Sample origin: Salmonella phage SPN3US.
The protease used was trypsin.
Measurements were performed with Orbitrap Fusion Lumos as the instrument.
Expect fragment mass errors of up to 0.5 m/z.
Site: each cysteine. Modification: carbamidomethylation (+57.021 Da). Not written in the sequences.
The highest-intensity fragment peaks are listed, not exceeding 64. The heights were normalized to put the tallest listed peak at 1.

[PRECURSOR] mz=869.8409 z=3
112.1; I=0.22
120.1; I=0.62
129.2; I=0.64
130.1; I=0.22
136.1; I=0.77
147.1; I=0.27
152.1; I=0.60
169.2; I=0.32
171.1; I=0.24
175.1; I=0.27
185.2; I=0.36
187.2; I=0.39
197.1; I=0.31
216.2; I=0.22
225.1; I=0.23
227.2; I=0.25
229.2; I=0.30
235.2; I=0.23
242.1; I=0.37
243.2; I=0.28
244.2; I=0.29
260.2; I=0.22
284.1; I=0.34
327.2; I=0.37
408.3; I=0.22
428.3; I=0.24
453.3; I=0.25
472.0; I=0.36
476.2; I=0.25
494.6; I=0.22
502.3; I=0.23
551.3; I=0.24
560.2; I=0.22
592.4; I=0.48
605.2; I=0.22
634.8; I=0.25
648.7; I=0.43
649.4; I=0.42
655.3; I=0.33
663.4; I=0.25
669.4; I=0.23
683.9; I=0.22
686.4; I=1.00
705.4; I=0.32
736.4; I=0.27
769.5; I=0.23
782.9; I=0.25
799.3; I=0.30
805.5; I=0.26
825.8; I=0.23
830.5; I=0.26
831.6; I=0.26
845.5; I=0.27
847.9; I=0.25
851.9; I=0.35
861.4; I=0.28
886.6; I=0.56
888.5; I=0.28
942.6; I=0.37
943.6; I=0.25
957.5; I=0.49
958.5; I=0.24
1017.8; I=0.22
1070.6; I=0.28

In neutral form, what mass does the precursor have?
The calculation (m/z − 1.00728) × 3 returns 2606.501 Da.

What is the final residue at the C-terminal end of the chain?
Lysine (K)

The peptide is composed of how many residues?
Peptide length = 25 residues.

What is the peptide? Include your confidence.
[Gln->pyro-Glu]-QKLPAHMVPVVLLQLASLPLSANGK, 98%

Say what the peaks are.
{"147.1": "y1", "476.2": "y5", "686.4": "y7", "799.3": "y8", "886.6": "y9", "957.5": "y10", "1070.6": "y11", "112.1": "b1", "888.5": "b8", "592.4": "b11^2+", "648.7": "b12^2+", "705.4": "b13^2+", "769.5": "b14^2+", "551.3": "b15^3+", "861.4": "b16^2+", "129.2": "y1-18", "669.4": "y7-17", "958.5": "y10 iso1"}

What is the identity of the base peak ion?
Assignment for m/z 686.4: y7, i.e. the last 7 residues (PLSANGK), charge 1+.

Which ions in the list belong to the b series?
b1, b8, b11, b12, b13, b14, b15 and b16.